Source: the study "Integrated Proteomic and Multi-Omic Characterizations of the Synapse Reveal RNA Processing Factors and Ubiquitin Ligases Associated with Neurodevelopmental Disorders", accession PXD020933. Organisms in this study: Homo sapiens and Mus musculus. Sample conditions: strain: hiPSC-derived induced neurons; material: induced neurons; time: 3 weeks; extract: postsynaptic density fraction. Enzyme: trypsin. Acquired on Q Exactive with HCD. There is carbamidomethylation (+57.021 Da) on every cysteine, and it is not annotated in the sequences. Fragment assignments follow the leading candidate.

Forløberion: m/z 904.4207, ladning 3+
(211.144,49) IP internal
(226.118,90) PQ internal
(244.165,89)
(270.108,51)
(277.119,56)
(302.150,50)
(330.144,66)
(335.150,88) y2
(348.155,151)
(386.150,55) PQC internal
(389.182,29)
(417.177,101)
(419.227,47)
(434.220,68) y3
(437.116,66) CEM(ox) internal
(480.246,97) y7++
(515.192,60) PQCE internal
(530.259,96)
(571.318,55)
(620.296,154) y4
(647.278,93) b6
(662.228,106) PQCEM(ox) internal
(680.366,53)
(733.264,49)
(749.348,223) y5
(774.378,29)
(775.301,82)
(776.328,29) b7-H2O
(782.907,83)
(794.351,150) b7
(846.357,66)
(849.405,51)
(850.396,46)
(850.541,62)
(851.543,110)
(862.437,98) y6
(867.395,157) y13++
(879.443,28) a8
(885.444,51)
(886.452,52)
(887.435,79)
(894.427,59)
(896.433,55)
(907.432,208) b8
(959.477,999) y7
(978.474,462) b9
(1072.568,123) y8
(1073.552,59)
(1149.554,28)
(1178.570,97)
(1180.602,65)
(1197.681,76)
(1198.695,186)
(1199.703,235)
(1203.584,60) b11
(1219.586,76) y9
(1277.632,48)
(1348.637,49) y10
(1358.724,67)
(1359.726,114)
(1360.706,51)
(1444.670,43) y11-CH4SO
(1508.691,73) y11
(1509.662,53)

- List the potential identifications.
  - KCGETAFIAPQCEM(ox)IPIEWVCR (99%)

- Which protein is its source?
  Bifunctional phosphoribosylaminoimidazole carboxylase/phosphoribosylaminoimidazole succinocarboxamide synthetase (PAICS, P22234, Homo sapiens), residues 80 to 101 (not unique: other genes encoding it, 1).

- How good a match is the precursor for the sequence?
  The m/z calculates to 904.4198, so the error is +1.0 ppm.

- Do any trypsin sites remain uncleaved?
  1: after K1.

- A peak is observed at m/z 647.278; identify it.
  That's b6 at m/z 647.278, in other words the first 6 residues (KCGETA), charge 1+.